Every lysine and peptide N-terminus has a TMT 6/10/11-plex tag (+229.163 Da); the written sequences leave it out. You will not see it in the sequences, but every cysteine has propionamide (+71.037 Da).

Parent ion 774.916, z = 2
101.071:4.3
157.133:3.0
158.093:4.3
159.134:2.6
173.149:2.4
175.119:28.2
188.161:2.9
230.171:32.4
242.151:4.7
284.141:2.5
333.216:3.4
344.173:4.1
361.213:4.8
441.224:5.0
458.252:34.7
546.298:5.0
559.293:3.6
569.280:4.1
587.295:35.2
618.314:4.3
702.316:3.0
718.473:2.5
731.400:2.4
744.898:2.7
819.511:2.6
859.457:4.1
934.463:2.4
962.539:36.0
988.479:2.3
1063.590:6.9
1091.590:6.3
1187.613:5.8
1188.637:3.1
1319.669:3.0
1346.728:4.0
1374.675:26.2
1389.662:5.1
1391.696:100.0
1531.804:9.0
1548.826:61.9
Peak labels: 158.09 = y1-NH3, 175.12 = y1, 230.17 = intact tag, 333.22 = a1, 344.17 = y2-NH3, 361.21 = b1, 441.22 = y3-NH3, 458.25 = y3, 546.30 = b5(2+), 569.28 = y4-H2O, 587.30 = y4, 702.32 = y5, 718.47 = b2, 819.51 = a3, 962.54 = b4, 1063.59 = a5, 1091.59 = b5, 1188.64 = b6, 1548.83 = parent
Shortlist:
- MKEDEPWR | secure, 99%
Chemical formula: C63[13C]8H111N15[15N]2O19S
Matched intensity: 59%
Bond coverage: 7 of 7
Protein match: Solute carrier family 12 member 2 (Slc12a2, P55012)
Order taken from the database: none

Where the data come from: Organism: Mus musculus. Conditions of this sample: material: brain myelin; mixed conditions: wild type and FA2H knockout at 6, 13 and 17 months. The proteins underwent trypsin digestion. The peptides were measured on LTQ Orbitrap Velos. These are deconvoluted peaks, so an ion of higher charge, the precursor included, can appear at its 1+ m/z.